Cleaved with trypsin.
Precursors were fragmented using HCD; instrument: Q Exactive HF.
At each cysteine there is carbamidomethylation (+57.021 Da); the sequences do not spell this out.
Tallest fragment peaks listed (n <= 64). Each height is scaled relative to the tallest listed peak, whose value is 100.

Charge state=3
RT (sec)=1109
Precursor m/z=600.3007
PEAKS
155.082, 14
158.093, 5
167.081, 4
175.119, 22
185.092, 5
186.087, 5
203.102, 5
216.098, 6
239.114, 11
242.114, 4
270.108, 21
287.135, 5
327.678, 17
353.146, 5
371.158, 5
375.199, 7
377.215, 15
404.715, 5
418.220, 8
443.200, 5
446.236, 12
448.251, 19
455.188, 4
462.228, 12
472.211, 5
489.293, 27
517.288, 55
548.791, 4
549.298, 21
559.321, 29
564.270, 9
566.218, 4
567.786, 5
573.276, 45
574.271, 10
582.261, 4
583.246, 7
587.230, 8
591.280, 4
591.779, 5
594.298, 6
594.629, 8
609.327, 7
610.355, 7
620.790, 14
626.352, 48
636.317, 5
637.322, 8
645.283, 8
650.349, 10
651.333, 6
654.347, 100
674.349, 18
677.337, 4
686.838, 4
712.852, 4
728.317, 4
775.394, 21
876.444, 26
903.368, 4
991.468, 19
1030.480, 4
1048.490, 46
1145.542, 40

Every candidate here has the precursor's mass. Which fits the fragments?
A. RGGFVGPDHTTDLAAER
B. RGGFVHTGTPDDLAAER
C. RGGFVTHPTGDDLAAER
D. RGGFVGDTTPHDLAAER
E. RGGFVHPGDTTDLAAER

Pick E, RGGFVHPGDTTDLAAER. Number of matched b and y ions: 13 for A, 14 for B, 11 for C, 10 for D and 20 for E.

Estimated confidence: 99%
Assigned peaks: 155.082 [int PG], 158.093 [y1-NH3], 175.119 [y1], 185.092 [int TT-H2O], 203.102 [int TT], 270.108 [int PGD], 287.135 [y2-NH3], 327.678 [b6++], 371.158 [int PGDT], 375.199 [y3], 404.715 [b8++], 418.220 [b4], 446.236 [y4], 462.228 [b9++], 489.293 [a5], 517.288 [b5], 559.321 [y5], 564.270 [y11-H2O++], 573.276 [y11++], 587.230 [int PGDTTD], 594.298 [p-H2O+++], 594.629 [p-NH3+++], 620.790 [b12++], 626.352 [a6], 637.322 [b6-NH3], 654.347 [b6], 674.349 [y6], 677.337 [b13++], 712.852 [b14++], 775.394 [y7], 876.444 [y8], 991.468 [y9], 1030.480 [y10-H2O], 1048.490 [y10], 1145.542 [y11]